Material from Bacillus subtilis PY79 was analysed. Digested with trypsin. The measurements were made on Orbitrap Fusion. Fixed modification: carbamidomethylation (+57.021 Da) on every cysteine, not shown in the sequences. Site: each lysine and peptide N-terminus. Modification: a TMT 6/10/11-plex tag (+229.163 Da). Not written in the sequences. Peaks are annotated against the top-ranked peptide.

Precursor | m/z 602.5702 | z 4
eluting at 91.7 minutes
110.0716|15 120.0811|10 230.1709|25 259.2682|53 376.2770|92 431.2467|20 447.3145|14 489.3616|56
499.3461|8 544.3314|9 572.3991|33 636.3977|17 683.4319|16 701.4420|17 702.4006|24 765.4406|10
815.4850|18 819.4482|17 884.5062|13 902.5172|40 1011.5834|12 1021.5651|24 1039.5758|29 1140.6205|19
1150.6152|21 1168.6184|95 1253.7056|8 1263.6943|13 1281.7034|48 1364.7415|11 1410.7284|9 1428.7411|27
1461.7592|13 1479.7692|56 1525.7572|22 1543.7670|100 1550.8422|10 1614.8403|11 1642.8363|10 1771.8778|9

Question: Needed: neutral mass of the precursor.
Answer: It comes to 2406.252 Da, via (m/z − 1.00728) × 4.

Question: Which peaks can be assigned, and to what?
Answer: 376.2770 (y1), 489.3616 (y2), 636.3977 (y3), 765.4406 (y4), 431.2467 (b2), 544.3314 (b3), 702.4006 (b5), 815.4850 (b6), 902.5172 (b7), 1039.5758 (b8), 1168.6184 (b9), 1281.7034 (b10), 1428.7411 (b11), 1543.7670 (b12), 1642.8363 (b13), 1771.8778 (b14), 572.3991 (y3-CH4SO), 701.4420 (y4-CH4SO), 884.5062 (b7-H2O), 1021.5651 (b8-H2O), 1150.6152 (b9-H2O), 1263.6943 (b10-H2O), 1364.7415 (b11-CH4SO), 1410.7284 (b11-H2O), 1479.7692 (b12-CH4SO), 1525.7572 (b12-H2O), 1011.5834 (a8), 1140.6205 (a9), 1253.7056 (a10), 1614.8403 (a13), 110.0716 (imm. H), 230.1709 (whole tag)

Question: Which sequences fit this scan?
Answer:
#1 SNLGTLSHELM[Oxidation]DVEM[Oxidation]LK (high, 99%)

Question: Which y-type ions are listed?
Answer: y1, y2, y3 and y4.

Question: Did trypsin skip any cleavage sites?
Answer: Missed cleavages: none.

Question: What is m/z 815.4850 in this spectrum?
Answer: Peak at m/z 815.4850, assigned b6: the first 6 residues (SNLGTL), charge 1+.